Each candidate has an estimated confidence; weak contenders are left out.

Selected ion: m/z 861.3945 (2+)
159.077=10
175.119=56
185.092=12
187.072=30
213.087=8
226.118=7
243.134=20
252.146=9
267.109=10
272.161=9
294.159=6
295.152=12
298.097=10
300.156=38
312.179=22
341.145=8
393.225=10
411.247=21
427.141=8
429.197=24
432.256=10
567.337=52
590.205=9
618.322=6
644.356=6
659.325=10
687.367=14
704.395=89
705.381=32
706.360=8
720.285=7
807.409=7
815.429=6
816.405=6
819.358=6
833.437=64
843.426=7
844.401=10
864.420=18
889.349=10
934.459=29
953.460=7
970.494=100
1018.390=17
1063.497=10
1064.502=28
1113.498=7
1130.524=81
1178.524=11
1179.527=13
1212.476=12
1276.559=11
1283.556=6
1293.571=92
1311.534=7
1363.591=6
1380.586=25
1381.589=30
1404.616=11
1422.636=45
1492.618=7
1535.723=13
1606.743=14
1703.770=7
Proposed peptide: DALEYC[Carbamidomethyl]HEHGVVHR - secure, 99%
Mods: carbamidomethylation on C6
Calculated monoisotopic mass: 1720.7740 Da
Explained intensity: 66%
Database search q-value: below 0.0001
From protein: Protein kinase domain-containing protein (g.11557, A0A1B6ERU0)
Precursor neutral mass: 1720.774 Da
Order not fixed by the main ion series: none
Fragment annotation:
159.077=10 = a2+
175.119=56 = y1+
185.092=12 = unassigned
187.072=30 = b2+
213.087=8 = unassigned
226.118=7 = unassigned
243.134=20 = internal-LE
252.146=9 = unassigned
267.109=10 = internal-HE
272.161=9 = a3+
294.159=6 = unassigned
295.152=12 = y2-NH3+
298.097=10 = internal-C[Carbamidomethyl]H
300.156=38 = b3+
312.179=22 = y2+
341.145=8 = unassigned
393.225=10 = internal-HGVV
411.247=21 = y3+
427.141=8 = internal-C[Carbamidomethyl]HE
429.197=24 = b4+
432.256=10 = unassigned
567.337=52 = y5+
590.205=9 = internal-EYC[Carbamidomethyl]H
618.322=6 = unassigned
644.356=6 = unassigned
659.325=10 = unassigned
687.367=14 = y6-NH3+
704.395=89 = y6+
705.381=32 = unassigned
706.360=8 = unassigned
720.285=7 = unassigned
807.409=7 = unassigned
815.429=6 = y7-H2O+
816.405=6 = y7-NH3+
819.358=6 = unassigned
833.437=64 = y7+
843.426=7 = unassigned
844.401=10 = unassigned
864.420=18 = unassigned
889.349=10 = b7+
934.459=29 = unassigned
953.460=7 = y8-NH3+
970.494=100 = y8+
1018.390=17 = b8+
1063.497=10 = unassigned
1064.502=28 = unassigned
1113.498=7 = y9-NH3+
1130.524=81 = y9+
1178.524=11 = unassigned
1179.527=13 = unassigned
1212.476=12 = b10+
1276.559=11 = y10-NH3+
1283.556=6 = unassigned
1293.571=92 = unassigned
1311.534=7 = b11+
1363.591=6 = unassigned
1380.586=25 = unassigned
1381.589=30 = unassigned
1404.616=11 = y11-H2O+
1422.636=45 = y11+
1492.618=7 = unassigned
1535.723=13 = y12+
1606.743=14 = y13+
1703.770=7 = unassigned
Probably co-isolated: DPQSDDEAGTSGEASVR/2 at m/z 860.87, with b2+ 213.087, b3+ 341.145, y4+ 432.256, y6+ 618.322, y10+ 934.459, y11+ 1063.497, y12+ 1178.524, y14+ 1380.586

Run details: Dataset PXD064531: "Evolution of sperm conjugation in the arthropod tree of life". The sample: organism: Cuerna striata; material: spermatostyles (pooled from several males); extract: SDS-PAGE gel slice, in-gel tryptic digest; fraction: gel slice 3. Protease: trypsin. The instrument in this experiment was Orbitrap Fusion Lumos.